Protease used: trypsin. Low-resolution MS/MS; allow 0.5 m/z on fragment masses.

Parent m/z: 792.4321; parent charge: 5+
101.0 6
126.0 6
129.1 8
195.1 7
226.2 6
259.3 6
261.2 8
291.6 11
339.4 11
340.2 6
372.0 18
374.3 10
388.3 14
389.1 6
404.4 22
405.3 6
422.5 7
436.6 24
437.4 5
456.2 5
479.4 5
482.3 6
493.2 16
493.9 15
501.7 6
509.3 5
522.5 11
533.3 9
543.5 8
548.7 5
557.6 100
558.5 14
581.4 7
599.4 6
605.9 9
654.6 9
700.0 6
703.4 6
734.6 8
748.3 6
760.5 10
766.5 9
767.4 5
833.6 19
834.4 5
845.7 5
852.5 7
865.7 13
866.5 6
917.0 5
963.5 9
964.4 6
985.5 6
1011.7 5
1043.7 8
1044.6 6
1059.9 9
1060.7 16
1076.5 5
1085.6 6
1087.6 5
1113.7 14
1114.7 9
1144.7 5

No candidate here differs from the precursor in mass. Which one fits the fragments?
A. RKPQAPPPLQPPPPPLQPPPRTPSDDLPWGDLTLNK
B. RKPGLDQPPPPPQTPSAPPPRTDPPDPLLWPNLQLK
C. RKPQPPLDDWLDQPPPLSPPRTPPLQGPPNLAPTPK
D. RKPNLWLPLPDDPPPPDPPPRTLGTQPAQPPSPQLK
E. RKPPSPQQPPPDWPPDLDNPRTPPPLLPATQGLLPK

Candidate A, RKPQAPPPLQPPPPPLQPPPRTPSDDLPWGDLTLNK. b and y ions that find a matching peak: 29 for A, 6 for B, 2 for C, 8 for D and 11 for E.

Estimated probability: 99%
Annotated peaks: b10 2+ = 557.6; b9 2+ or b4-NH3 = 493.2; b10 = 1113.7; b7 2+ = 388.3; y9 2+ = 522.5; y3 = 374.3; y7 = 760.5; b11 2+ = 605.9; y19 2+ = 1059.9; b12 2+ = 654.6; b10 isotope = 1114.7; y9 = 1043.7; y2 = 261.2; b5 = 581.4; y6 = 703.4; b9 = 985.5; y9 isotope = 1044.6; y18 2+ = 1011.7